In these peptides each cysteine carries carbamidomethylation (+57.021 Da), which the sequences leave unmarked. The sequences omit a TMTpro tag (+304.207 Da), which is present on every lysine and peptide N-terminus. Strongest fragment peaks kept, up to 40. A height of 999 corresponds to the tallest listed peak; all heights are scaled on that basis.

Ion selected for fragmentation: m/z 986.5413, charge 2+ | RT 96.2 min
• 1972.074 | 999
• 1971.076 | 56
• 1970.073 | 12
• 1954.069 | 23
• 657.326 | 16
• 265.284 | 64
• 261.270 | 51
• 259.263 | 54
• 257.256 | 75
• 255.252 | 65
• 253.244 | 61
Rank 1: SELVANNVALPAGEQR
Estimated confidence: 60%
Also possible: other (40%)
Measured neutral mass: 1971.068 Da
Peak annotations:
prec 1972.074
y6 657.326

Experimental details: This sample is of Cricetulus griseus origin. Sample details: run type: fraction series; strain: CHO-K1 GS; material: cells; extract: tryptic peptides, high pH reversed-phase fraction; fraction: fraction 2. Enzyme: trypsin. For these measurements the instrument was timsTOF Pro.